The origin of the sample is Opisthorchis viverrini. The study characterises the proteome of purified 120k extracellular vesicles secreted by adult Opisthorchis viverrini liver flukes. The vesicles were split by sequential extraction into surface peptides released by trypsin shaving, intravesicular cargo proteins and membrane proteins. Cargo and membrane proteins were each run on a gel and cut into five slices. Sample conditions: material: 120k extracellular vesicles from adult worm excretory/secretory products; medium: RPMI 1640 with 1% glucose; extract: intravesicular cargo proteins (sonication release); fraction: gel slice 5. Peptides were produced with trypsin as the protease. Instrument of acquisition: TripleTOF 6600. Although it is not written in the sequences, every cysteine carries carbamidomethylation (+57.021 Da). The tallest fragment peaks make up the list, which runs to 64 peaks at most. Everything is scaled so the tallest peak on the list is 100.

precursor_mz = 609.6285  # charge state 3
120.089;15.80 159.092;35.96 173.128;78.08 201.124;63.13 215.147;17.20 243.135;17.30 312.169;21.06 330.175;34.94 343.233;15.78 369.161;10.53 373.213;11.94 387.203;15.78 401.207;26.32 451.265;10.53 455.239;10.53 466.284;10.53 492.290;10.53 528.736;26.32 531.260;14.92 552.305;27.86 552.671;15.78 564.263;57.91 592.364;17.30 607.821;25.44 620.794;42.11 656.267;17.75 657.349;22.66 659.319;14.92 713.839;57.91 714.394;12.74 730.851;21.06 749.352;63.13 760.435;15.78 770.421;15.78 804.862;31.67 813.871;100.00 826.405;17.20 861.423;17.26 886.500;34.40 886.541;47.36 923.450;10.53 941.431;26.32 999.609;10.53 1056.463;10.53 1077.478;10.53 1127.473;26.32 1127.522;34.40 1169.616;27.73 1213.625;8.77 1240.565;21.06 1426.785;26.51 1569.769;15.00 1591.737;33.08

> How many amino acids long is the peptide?
The peptide has 16 residues.

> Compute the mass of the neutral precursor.
The calculation (m/z − 1.00728) × 3 returns 1825.864 Da.

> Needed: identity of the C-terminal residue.
Arginine [R].

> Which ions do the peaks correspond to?
159.092: imm. W
173.128: a2
201.124: b2
243.135: int. LE
330.175: b3
373.213: a4
401.207: b4
466.284: y3
528.736: y9 2+
564.263: y10 2+
620.794: y11 2+
713.839: y12 2+
749.352: y13 2+
804.862: y14-H2O 2+
813.871: y14 2+
826.405: y7
861.423: y15-H2O 2+
923.450: y8-H2O
941.431: y8
1056.463: y9
1127.473: y10
1240.565: y11

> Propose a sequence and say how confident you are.
SLEAWIADDTSGDYKR
P(correct): 90%
Close rivals: -